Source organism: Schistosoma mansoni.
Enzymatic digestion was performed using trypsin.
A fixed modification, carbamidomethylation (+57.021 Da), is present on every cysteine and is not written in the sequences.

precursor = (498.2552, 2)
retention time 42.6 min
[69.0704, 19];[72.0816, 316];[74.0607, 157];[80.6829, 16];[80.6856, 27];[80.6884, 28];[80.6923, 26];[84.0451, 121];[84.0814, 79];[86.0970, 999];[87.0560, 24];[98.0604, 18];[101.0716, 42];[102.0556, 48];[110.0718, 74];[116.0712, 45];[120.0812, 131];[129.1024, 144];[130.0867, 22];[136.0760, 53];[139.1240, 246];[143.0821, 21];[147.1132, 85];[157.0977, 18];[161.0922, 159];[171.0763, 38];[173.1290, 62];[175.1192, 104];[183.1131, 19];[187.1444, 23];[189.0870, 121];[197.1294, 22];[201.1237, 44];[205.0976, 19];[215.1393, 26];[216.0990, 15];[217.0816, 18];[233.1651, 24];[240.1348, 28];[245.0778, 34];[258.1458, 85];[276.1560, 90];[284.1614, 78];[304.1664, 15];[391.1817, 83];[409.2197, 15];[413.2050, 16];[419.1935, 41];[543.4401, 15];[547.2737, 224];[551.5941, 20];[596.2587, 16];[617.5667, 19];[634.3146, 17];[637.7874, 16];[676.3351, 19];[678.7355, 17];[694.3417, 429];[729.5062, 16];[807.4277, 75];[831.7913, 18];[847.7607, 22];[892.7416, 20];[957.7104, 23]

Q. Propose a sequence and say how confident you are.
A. TSIFGVDEK
Certainty: very strong
Could also be: none found

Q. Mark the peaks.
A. {"86.0970": "Imm-L/I", "694.3417": "y6", "72.0816": "Imm-V", "547.2737": "y5", "161.0922": "a2", "74.0607": "a1", "129.1024": "y1-H2O", "120.0812": "Imm-F", "84.0451": "Imm-E-H2O", "189.0870": "b2", "276.1560": "y2", "147.1132": "y1", "258.1458": "y2-H2O", "391.1817": "y3", "84.0814": "Imm-K-NH3", "284.1614": "b3-H2O", "807.4277": "y7", "173.1290": "int SI-CO", "102.0556": "Imm-E", "201.1237": "int SI", "419.1935": "int FGVD", "171.0763": "b2-H2O", "245.0778": "int DE", "130.0867": "y1-NH3", "183.1131": "int SI-H2O", "676.3351": "y6-H2O", "205.0976": "int FG", "157.0977": "int GV", "217.0816": "int DE-CO", "304.1664": "int FGV"}

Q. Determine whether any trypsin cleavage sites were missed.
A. No missed cleavages.

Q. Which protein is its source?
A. RNA helicase (A0A3Q0KQD4), residues 62 to 70; it is shared, with other genes numbering 1.

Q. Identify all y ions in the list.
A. y1, y2, y3, y5, y6 and y7.